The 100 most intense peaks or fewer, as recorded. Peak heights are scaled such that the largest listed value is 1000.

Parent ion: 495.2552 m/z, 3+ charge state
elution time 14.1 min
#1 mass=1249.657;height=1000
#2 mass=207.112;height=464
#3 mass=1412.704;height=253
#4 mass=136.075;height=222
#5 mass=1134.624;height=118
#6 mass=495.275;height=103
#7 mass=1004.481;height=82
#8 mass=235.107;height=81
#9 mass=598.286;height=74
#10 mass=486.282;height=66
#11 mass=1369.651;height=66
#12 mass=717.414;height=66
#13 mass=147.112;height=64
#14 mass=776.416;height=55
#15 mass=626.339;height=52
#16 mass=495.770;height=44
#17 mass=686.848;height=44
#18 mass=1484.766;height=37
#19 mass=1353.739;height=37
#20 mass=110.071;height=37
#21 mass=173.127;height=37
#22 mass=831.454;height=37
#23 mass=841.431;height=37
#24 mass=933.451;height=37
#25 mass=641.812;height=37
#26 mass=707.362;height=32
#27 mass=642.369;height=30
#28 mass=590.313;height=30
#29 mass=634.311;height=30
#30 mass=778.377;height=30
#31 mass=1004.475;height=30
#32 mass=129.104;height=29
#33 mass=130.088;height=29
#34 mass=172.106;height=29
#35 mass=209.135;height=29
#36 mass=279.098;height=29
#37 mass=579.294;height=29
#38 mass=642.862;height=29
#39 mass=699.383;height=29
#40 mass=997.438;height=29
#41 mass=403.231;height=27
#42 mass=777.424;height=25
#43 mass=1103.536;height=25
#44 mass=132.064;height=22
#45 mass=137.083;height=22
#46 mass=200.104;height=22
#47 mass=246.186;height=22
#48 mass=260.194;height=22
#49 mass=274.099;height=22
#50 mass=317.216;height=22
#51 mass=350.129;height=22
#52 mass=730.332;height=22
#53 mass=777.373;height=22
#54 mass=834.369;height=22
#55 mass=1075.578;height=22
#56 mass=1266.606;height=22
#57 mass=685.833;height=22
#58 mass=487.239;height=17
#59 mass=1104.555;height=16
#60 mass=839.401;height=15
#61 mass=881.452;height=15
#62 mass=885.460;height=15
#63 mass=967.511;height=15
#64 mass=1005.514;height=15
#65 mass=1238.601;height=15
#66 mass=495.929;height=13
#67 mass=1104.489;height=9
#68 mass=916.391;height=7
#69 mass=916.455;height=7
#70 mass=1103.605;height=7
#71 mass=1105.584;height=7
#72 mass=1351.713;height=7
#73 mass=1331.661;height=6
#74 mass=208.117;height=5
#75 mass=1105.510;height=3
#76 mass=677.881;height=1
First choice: AYDYIRDGNVAVK [firm]
Mods: none; Formula: C66H102N18O21; Calculated mass: 1482.7467 Da; Error: -2.0 ppm; Bonds covered: 7 of 12; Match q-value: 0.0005; Residues whose order the peaks leave open: I5-V10
Ion assignments: {"147.112": "y1+ +K", "317.216": "y3+ +AV", "486.282": "y9++", "1134.624": "y10+ +Y", "1249.657": "y11+ +D", "1412.704": "y12+ +Y", "235.107": "b2+ +AY", "350.129": "b3+ +D", "1238.601": "b11+", "129.104": "y1-H2O+", "130.088": "y1-NH3+", "207.112": "a2+", "279.098": "int(YD)", "136.075": "imm(Y)", "208.117": "a2+ isotope"}

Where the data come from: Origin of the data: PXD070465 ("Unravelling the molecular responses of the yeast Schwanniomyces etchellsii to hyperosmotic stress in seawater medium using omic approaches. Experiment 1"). Experimental condition: organism: Schwanniomyces etchellsii; strain: CECT 11406; material: yeast cells. Proteins were digested with trypsin. MS used: TripleTOF 6600+.